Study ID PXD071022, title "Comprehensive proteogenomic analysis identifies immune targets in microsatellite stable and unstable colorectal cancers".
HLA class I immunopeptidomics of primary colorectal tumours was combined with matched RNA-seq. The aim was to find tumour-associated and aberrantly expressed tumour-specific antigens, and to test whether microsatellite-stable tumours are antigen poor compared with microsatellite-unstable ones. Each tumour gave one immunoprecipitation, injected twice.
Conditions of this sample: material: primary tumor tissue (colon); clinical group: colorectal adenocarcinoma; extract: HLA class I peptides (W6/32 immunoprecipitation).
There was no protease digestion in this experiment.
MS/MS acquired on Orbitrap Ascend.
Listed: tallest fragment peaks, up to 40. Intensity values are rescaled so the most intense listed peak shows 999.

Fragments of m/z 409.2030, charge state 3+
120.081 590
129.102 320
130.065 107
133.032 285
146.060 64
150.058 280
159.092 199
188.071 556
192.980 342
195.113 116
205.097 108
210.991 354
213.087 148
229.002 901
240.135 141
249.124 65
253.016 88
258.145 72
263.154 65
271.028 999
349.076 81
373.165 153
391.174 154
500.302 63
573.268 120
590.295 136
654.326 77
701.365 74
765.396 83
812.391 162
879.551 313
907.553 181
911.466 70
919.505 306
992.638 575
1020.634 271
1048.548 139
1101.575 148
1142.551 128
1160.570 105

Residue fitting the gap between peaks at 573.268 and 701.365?
Spacing 128.097 -> lysine (K), residue mass 128.095.

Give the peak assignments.
- y1, 150.06
- b2, 258.15
- b4, 573.27
- b5, 701.37
- b2-H2O, 240.14
- imm. F, 120.08
- imm. W, 159.09

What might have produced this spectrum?
KEWEKVFEM
Probability: 0.99

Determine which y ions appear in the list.
y1.

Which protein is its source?
DNA replication licensing factor MCM6 (MCM6, Q14566), residues 332 to 340.

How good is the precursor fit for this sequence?
The mass error is +1.9 ppm, as the calculated m/z is 409.2022.